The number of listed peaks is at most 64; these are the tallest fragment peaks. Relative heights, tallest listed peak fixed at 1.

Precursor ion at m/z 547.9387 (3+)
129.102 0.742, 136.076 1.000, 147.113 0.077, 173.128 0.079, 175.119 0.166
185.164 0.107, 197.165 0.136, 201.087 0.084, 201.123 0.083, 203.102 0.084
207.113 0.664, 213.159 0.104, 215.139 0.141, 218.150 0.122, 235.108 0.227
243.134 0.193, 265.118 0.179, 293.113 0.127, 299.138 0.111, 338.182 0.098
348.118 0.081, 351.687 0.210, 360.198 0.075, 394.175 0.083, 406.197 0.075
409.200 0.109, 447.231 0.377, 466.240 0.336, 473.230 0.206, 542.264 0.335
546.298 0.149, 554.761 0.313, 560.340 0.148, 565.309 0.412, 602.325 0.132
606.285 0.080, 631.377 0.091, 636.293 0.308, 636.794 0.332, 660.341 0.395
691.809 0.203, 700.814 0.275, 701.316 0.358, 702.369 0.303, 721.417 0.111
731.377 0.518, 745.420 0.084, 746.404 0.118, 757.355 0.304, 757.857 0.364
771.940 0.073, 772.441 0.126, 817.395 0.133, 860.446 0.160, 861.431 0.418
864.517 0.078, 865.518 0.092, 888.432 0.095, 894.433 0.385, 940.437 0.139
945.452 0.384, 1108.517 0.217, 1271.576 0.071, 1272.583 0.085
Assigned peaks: 175.119 [y1]; 338.182 [y2]; 466.240 [y3]; 565.309 [y4]; 702.369 [y5]; 351.687 [y5++]; 817.395 [y6]; 409.200 [y6++]; 888.432 [y7]; 945.452 [y8]; 473.230 [y8++]; 1108.517 [y9]; 554.761 [y9++]; 1271.576 [y10]; 636.293 [y10++]; 700.814 [y11++]; 757.355 [y12++]; 940.437 [b8]; 691.809 [y11-H2O++]; 542.264 [p-NH3+++]; 215.139 [LE-CO internal]; 243.134 [LE internal]; 265.118 [EY-CO internal]; 293.113 [EY internal]; 406.197 [LEY internal]; 136.076 [immonium Y]; 636.794 [y10++ isotope]; 701.316 [y11++ isotope]; 757.857 [y12++ isotope]; 1272.583 [y10 isotope]
Interpretation: KLEYYGADHVQYR (0.99)
PTMs: none; Chemical formula: C75H108N20O22; Monoisotopic mass: 1640.7947 Da; Bond coverage: 12 of 12; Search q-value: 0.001; Neutral mass: 1640.794 Da

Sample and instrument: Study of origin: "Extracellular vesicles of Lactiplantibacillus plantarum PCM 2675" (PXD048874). Experimental condition: organism: Lactiplantibacillus plantarum; strain: PCM 2675; material: extracellular vesicles; medium: MRS agar. Peptides were generated by digestion with trypsin. MS used: Q Exactive HF.